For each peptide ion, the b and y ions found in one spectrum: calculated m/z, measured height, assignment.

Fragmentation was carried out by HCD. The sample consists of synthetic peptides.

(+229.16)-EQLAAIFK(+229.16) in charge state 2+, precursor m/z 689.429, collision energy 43
359.213 759 b_1
376.276 480 y_1
487.271 999 b_2
523.344 629 y_2
600.355 599 b_3
636.428 250 y_3
671.393 789 b_4
707.465 280 y_4
742.430 819 b_5
778.502 280 y_5
855.514 270 b_6
891.586 90 y_6
1002.582 70 b_7
1019.645 50 y_7

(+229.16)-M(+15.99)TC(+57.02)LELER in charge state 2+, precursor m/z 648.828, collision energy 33
175.119 999 y_1
417.246 333 y_3
819.403 222 y_6
880.411 111 b_5
920.451 111 y_7

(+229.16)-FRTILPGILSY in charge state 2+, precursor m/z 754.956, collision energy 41
182.081 340 y_1
269.113 320 y_2
377.239 40 b_1
430.781 180 b_5^2+
479.308 150 b_6^2+
507.819 969 b_7^2+
533.340 90 b_2
564.361 310 b_8^2+
620.903 90 b_9^2+
634.387 50 b_3
649.356 40 y_6
664.419 20 b_10^2+
747.471 170 b_4
860.556 320 b_5
957.608 40 b_6
1014.630 999 b_7
1127.714 240 b_8
1240.798 30 b_9

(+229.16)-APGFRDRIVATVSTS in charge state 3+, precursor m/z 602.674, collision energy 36
106.050 285 y_1
207.098 999 y_2
294.130 122 y_3
301.207 530 b_1
379.729 143 b_5^2+
437.243 489 b_6^2+
455.282 61 b_3
515.293 184 b_7^2+
602.350 82 b_4
621.369 82 b_9^2+
656.888 122 b_10^2+
707.412 469 b_11^2+
753.407 102 y_14^2+
756.946 285 b_12^2+
758.451 122 b_5
800.462 143 b_13^2+
873.478 82 b_6
933.536 163 y_9
1048.563 163 y_10

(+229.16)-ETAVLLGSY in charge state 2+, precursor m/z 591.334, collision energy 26
182.081 290 y_1
269.113 200 y_2
326.135 60 y_3
630.366 420 b_4
743.450 999 b_5
856.534 490 b_6
913.556 240 b_7
1000.588 70 b_8

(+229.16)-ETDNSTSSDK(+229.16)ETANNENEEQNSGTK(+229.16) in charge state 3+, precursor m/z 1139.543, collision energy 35
359.213 370 b_1
376.276 370 y_1
460.260 110 b_2
477.323 150 y_2
534.345 390 y_3
575.287 999 b_3
621.377 460 y_4
689.330 210 b_4
735.420 420 y_5
762.383 160 b_10^2+
776.362 140 b_5
826.904 420 b_11^2+
863.478 410 y_6
877.410 420 b_6
912.947 240 b_13^2+
947.435 20 y_15^2+
964.442 120 b_7
969.968 330 b_14^2+
992.521 380 y_7
1026.990 300 b_15^2+
1051.474 70 b_8
1091.511 380 b_16^2+
1121.564 210 y_8
1126.064 859 y_16^2+
1148.532 260 b_17^2+
1166.501 919 b_9
1183.577 120 y_17^2+
1213.054 300 b_18^2+
1227.093 70 y_18^2+
1235.607 340 y_9
1270.609 130 y_19^2+
1277.575 300 b_19^2+
1321.133 90 y_20^2+
1341.604 110 b_20^2+
1364.649 240 y_10
1398.626 130 b_21^2+
1421.671 260 y_22^2+
1470.653 60 b_23^2+
1478.692 150 y_11
1521.176 90 b_24^2+
1529.708 60 y_24^2+
1592.735 130 y_12
1652.802 50 b_11
1663.772 70 y_13
1764.820 70 y_14

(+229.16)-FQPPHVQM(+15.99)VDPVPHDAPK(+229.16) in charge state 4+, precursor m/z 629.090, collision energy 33
237.168 10 y_2^2+
376.276 90 y_1
377.239 20 b_1
398.729 240 y_5^2+
418.734 250 b_5^2+
447.256 999 y_6^2+
468.269 90 b_6^2+
473.328 460 y_2
496.790 10 y_7^2+
505.297 150 b_2
532.298 190 b_7^2+
544.366 250 y_3
545.316 250 y_8^2+
602.350 20 b_3
605.816 160 b_8^2+
618.989 20 b_14^3+
655.350 100 b_9^2+
657.331 50 b_15^3+
659.393 310 y_4
681.010 20 b_16^3+
712.863 699 b_10^2+
713.361 519 b_17^3+
725.882 10 y_11^2+
761.390 80 b_11^2+
789.911 10 y_12^2+
796.451 70 y_5
810.924 170 b_12^2+
836.462 60 b_5
893.504 100 y_6
935.530 40 b_6